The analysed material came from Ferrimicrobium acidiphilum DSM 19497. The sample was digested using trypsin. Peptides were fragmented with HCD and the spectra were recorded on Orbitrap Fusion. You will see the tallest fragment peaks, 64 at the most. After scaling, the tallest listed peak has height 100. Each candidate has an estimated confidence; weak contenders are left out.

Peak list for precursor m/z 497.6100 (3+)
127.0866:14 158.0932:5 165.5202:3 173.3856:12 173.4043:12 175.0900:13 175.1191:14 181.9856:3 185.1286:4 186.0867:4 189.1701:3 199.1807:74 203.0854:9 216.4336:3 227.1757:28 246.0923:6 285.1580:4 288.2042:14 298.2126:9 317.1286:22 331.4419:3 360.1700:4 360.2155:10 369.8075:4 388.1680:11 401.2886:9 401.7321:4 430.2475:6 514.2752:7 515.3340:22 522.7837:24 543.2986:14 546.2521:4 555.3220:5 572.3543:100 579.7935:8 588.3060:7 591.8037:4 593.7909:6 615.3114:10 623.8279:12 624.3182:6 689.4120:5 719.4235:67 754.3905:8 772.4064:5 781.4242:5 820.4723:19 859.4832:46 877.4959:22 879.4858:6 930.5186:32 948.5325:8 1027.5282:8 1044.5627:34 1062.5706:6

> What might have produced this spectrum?
IIAMNAGTFGNIIR - firm

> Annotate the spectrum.
y1-17 158.09
int. AM-28 175.09
y1 175.12
int. IA 185.13
int. NA 186.09
a2 199.18
int. AM 203.09
b2 227.18
int. MN 246.09
int. GNI 285.16
y2 288.20
b3 298.21
int. AMN 317.13
y6^2 360.22
int. AMNA 388.17
y3 401.29
y7-18^2 401.73
y8-18^2 430.25
y4 515.33
y10-18^2 522.78
b5 543.30
y5-17 555.32
y5 572.35
y11-18^2 588.31
y12-18^2 623.83
y12-17^2 624.32
y6 719.42
b8-18 754.39
b8 772.41
y7 820.47
y8-18 859.48
y8 877.50
y9-18 930.52
y9 948.53
y10-18 1044.56
y10 1062.57

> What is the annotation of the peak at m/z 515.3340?
Assignment for m/z 515.3340: y4, i.e. the last 4 residues (NIIR), charge 1+.

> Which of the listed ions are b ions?
b2, b3, b5 and b8.